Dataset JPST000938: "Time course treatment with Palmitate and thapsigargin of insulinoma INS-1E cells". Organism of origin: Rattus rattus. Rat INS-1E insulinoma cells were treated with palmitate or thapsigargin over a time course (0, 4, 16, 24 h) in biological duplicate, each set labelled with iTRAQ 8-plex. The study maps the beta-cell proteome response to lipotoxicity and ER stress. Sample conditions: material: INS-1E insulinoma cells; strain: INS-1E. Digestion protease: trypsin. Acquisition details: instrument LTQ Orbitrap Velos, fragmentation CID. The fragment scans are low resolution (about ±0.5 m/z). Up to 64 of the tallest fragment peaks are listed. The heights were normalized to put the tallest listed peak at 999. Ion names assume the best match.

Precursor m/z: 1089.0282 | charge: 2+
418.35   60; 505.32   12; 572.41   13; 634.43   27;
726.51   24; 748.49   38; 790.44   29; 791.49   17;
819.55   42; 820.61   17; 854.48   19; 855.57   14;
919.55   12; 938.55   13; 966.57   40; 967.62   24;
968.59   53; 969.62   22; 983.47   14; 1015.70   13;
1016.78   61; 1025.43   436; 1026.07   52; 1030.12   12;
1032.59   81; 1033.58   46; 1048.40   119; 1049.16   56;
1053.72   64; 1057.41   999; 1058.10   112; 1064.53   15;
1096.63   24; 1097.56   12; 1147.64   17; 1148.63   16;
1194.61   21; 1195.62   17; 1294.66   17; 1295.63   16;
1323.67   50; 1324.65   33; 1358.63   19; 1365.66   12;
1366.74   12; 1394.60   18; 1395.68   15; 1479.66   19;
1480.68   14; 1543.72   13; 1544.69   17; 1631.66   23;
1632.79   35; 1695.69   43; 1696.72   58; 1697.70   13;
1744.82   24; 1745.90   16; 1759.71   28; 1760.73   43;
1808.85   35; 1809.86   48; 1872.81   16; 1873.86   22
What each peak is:
854.48	y7
1096.63	y9 +LE
1759.71	y15
418.35	b1 +[+304.2054]-L
634.43	b3 +SE
748.49	b4 +N
819.55	b5 +A
966.57	b6 +F
1323.67	b9 +DLE
1064.53	b7-NH3
1053.72	a7
820.61	b5 13C
967.62	b6 13C
1097.56	y9 13C
1324.65	b9 13C
ID: [+304.2054]-LSENAFDLEAM[+15.9949]SM[+15.9949]LNR (90%)
Share of listed intensity explained: 15%
Protein match: Protein SON (Son, F1MAQ7)
Position in protein: 2257-2272